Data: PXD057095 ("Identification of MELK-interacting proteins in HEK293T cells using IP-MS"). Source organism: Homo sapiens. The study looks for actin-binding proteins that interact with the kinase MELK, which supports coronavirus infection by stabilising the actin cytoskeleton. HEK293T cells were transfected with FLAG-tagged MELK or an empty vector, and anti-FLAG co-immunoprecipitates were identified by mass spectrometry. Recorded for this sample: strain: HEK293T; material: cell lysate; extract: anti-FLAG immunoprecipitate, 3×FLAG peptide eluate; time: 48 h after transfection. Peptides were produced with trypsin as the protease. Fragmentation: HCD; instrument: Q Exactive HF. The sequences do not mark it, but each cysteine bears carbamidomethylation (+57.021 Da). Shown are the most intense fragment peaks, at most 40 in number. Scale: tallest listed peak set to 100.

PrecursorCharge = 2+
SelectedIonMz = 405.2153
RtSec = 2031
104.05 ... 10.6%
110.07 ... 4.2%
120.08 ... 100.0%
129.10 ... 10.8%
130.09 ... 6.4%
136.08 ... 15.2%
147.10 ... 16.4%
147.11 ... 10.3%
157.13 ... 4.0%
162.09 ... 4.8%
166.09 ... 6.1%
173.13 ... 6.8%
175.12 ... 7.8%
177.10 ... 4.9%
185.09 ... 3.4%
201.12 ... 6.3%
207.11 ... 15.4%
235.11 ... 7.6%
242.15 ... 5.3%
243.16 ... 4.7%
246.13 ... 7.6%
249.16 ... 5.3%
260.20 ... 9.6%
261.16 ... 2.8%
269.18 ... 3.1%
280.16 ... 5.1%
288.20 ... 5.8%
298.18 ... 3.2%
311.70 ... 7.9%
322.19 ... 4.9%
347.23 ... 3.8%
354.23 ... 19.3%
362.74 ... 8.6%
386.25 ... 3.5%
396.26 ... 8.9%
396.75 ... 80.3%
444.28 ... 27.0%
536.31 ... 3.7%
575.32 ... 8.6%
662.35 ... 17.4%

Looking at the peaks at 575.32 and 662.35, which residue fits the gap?
The observed gap, 87.03, agrees with the residue mass of serine (S), 87.03.

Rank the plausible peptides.
FSMPSLK (almost certain, 99%)

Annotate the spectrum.
104.05 [imm(M)]; 120.08 [imm(F)]; 129.10 [y1-H2O]; 130.09 [y1-NH3]; 147.11 [y1]; 173.13 [internal-SL-CO]; 185.09 [internal-PS]; 201.12 [internal-SL]; 207.11 [a2]; 235.11 [b2]; 260.20 [y2]; 280.16 [internal-PSL-H2O]; 298.18 [internal-PSL]; 347.23 [y3]; 444.28 [y4]; 575.32 [y5]; 662.35 [y6]